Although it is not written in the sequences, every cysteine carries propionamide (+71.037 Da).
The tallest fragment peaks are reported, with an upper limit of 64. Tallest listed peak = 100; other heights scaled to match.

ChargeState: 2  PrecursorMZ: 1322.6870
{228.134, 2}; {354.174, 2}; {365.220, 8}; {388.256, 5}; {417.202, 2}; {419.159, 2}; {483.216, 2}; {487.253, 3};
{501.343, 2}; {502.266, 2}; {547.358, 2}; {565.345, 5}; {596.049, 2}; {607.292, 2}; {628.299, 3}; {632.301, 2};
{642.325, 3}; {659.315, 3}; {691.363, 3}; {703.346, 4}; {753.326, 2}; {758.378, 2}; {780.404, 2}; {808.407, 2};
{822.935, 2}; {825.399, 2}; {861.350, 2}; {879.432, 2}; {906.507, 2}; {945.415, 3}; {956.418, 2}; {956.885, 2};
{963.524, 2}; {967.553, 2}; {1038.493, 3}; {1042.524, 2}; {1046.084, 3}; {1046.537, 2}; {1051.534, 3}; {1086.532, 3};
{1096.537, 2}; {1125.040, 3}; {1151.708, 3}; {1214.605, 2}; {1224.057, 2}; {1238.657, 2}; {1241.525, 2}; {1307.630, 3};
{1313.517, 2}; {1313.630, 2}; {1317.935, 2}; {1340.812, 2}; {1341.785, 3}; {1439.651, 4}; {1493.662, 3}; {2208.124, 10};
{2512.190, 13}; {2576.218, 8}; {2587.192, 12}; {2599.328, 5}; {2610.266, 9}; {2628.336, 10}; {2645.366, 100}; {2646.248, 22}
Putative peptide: SLGNEQWEFTLGMPLAQAVAILQK
Confidence in the match: low
Peak labels: b4-18 = 354.174, y3 = 388.256, b5-18 = 483.216, y4 = 501.343, y17-18^2 = 906.507, y11 = 1151.708, b13 = 1493.662

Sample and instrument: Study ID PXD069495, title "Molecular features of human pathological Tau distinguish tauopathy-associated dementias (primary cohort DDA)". Organism: Homo sapiens. Recorded for this sample: material: cerebral cortex; clinical group: chronic traumatic encephalopathy; extract: sarkosyl-insoluble fraction. The proteins were cleaved with trypsin. Analysis was carried out on timsTOF Pro.